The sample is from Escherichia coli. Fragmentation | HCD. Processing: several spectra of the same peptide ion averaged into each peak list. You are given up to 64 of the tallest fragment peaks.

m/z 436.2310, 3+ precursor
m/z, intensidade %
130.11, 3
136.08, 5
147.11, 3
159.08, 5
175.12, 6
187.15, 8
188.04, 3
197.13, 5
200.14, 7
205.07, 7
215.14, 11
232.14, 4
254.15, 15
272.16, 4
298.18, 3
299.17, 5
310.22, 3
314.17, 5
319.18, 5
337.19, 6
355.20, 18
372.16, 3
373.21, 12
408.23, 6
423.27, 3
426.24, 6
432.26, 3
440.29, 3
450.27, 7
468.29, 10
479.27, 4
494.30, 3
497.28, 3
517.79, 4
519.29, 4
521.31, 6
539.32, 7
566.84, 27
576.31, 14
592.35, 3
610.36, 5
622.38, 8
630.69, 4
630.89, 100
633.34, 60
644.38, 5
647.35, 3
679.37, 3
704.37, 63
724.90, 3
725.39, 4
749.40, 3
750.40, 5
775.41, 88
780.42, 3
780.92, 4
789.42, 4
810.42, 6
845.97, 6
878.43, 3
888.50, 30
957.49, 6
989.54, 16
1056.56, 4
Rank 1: GTLM(ox)LAAGGSLSGR (prob. 99%)
Calculated mass: 1305.6711 Da
Backbone bonds with an ion: 12 of 13
Identified fragments:
mz,ion
159.08,b2
175.12,y1
187.15,internal-TL-CO
197.13,internal-TL-H2O
215.14,internal-TL
232.14,y2
254.15,b3-H2O
272.16,b3
319.18,y3
355.20,b4-CH4SO
432.26,y4
468.29,b5-CH4SO
519.29,y5
539.32,b6-CH4SO
576.31,y6
610.36,b7-CH4SO
633.34,y7
704.37,y8
775.41,y9
888.50,y10